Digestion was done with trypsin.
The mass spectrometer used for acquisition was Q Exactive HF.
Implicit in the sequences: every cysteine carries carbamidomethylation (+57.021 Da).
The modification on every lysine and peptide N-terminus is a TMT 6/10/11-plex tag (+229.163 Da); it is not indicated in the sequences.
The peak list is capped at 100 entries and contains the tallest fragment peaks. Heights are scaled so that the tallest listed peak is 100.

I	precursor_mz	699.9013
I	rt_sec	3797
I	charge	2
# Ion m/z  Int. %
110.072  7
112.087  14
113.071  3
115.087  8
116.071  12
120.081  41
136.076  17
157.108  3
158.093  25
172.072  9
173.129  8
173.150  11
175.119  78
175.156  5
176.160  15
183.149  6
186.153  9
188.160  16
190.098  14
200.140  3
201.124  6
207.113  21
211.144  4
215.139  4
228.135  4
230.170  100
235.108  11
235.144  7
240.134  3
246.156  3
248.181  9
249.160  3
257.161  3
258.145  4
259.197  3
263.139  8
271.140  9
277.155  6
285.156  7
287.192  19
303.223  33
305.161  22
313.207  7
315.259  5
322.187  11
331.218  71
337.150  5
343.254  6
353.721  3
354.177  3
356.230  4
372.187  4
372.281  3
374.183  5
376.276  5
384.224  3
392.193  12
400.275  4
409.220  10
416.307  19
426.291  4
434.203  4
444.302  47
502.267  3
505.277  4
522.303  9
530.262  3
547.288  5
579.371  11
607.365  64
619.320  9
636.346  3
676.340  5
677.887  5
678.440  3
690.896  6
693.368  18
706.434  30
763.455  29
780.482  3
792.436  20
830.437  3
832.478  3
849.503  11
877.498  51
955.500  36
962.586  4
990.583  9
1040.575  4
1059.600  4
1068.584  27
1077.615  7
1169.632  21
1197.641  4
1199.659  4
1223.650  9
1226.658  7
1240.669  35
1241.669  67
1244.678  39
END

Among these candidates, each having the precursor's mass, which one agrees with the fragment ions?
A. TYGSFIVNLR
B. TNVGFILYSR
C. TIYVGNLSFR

C, sequence TIYVGNLSFR.

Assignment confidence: 99%
Fragment annotation:
112.09  imm(R-NH3)
120.08  imm(F)
136.08  imm(Y)
157.11  y_1-H2O
158.09  y_1-NH3
172.07  int(GN)
173.13  int(LS-CO)
175.12  y_1
200.14  int(NL-CO)
201.12  int(LS)
207.11  int(SF-CO)
228.14  int(NL)
230.17  cleaved tag
235.11  int(SF)
235.14  int(YV-CO)
249.16  int(IY-CO)
263.14  int(YV)
271.14  int(VGN)
277.16  int(IY)
285.16  int(GNL)
303.22  a_1
305.16  y_2-NH3
322.19  y_2
331.22  b_1
372.19  int(GNLS)
384.22  int(VGNL)
392.19  y_3-NH3
409.22  y_3
416.31  a_2
426.29  b_2-H2O
434.20  int(YVGN)
444.30  b_2
505.28  y_4-NH3
522.30  y_4
579.37  a_3
607.37  b_3
619.32  y_5-NH3
636.35  y_5
676.34  y_6-NH3
678.44  a_4
690.90  precursor-H2O^2
693.37  y_6
706.43  b_4
763.46  b_5
792.44  y_7
849.50  a_6
877.50  b_6
955.50  y_8
962.59  a_7
990.58  b_7
1059.60  b_8-H2O
1068.58  y_9
1077.62  b_8